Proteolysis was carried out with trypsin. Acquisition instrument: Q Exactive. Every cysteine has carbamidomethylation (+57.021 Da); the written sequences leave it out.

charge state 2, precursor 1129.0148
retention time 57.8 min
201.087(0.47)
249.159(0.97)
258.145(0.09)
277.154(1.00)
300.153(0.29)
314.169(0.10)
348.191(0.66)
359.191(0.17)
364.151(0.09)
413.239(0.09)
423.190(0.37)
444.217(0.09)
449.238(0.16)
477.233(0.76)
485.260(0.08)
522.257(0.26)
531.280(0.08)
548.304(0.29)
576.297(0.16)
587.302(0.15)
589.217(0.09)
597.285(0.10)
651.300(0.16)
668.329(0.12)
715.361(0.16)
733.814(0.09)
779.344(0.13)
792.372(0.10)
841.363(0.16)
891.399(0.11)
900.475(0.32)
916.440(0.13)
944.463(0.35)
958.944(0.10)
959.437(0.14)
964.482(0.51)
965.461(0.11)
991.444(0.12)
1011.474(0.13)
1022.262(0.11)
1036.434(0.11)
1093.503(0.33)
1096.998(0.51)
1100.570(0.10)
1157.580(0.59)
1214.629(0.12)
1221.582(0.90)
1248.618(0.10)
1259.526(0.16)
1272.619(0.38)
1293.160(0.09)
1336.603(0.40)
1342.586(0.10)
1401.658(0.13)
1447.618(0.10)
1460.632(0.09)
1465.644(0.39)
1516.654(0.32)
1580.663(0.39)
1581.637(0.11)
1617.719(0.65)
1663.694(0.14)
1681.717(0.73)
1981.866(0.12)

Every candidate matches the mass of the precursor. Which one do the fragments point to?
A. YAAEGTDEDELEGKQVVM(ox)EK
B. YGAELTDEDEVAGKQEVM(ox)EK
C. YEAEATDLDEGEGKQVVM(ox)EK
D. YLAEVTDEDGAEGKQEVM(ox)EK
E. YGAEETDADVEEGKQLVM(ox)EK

D, namely YLAEVTDEDGAEGKQEVM(ox)EK.

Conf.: confident, 99%
Fragment annotation: 277.154 b2; 249.159 a2; 1221.582 y11; 477.233 b4; 1681.717 y15; 348.191 b3; 1617.719 y15-CH4SO; 1157.580 y11-CH4SO; 964.482 y8; 201.087 int(AE); 1336.603 y12; 1465.644 y13; 1580.663 y14; 423.190 y3; 900.475 y8-CH4SO; 300.153 int(AEV); 548.304 a5; 522.257 y4; 359.191 y3-CH4SO; 841.363 y15²⁺; 651.300 y5; 576.297 b5; 449.238 a4; 715.361 y6-CH4SO; 587.302 y5-CH4SO; 1663.694 y15-H2O; 1981.866 b18; 991.444 b18²⁺; 792.372 b7; 314.169 int(LAE); 258.145 y2-H2O; 413.239 int(LAEV)